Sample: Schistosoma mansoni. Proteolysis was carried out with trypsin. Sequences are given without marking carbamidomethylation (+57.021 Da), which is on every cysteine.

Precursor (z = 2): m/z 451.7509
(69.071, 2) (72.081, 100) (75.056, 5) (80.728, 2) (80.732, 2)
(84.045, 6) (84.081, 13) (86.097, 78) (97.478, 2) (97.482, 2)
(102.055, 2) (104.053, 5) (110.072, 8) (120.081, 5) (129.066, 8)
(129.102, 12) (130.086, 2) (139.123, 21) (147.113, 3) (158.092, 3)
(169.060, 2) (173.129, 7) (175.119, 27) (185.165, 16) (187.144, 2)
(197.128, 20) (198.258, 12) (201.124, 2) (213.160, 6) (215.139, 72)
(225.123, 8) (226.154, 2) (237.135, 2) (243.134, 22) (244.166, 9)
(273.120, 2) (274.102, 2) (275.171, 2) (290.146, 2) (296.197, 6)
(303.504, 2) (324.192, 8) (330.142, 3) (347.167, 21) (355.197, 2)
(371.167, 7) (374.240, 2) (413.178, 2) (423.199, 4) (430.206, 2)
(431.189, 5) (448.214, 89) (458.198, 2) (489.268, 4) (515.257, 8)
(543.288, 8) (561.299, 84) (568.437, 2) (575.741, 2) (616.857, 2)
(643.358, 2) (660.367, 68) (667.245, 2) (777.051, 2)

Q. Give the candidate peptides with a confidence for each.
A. EIVLTGDR 99%

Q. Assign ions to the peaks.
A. 72.081 imm(V) | 84.045 imm(E-18) | 86.097 imm(L/I) | 102.055 a(1) | 158.092 y(1)-17 | 175.119 y(1) | 185.165 int. IV-28 | 213.160 int. IV | 215.139 a(2) | 225.123 b(2)-18 | 243.134 b(2) | 273.120 y(2)-17 | 274.102 int. TGD | 290.146 y(2) | 324.192 b(3)-18 | 330.142 y(3)-17 | 347.167 y(3) | 430.206 y(4)-18 | 431.189 y(4)-17 | 448.214 y(4) | 543.288 y(5)-18 | 561.299 y(5) | 660.367 y(6)

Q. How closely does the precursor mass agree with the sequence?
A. The error is +0.4 ppm, given a calculated m/z of 451.7507.

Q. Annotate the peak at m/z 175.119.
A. The signal at m/z 175.119 corresponds to y(1), namely the last residue (R), charge 1+.

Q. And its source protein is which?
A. Basement membrane-specific heparan sulfate proteoglycan core protein (A0A5K4F322), residues 6636 to 6643 (other genes whose proteins hold it: 1).